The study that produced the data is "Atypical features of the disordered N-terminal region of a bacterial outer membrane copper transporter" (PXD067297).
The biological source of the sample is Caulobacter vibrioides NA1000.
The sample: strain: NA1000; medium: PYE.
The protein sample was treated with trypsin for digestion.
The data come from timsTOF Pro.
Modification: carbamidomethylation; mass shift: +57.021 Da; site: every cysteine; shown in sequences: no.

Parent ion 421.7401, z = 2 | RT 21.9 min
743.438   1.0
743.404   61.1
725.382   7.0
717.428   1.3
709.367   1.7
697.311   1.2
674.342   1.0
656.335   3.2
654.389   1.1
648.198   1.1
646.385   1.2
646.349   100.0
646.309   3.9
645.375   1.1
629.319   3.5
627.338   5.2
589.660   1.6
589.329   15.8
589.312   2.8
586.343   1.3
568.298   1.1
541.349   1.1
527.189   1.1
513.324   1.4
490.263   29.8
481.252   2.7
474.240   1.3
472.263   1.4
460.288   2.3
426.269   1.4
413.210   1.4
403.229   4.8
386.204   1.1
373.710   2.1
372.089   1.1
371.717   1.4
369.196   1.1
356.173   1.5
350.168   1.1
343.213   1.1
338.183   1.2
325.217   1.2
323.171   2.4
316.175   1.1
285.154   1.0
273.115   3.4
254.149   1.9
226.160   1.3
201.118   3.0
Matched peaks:
b3	254.149
y2-17	273.115
y3-17	386.204
y3	403.229
y4	490.263
y5	589.329
y6-17	629.319
y6	646.349
y7	743.404
Assignment: VPGVSIDR
P(correct): 99%
Modified residues: none; Formula: C36H63N11O12; Monoisotopic mass: 841.4658 Da; Mass error: -0.1 ppm; Share of listed intensity explained: 76%; Bonds covered: 5 of 7; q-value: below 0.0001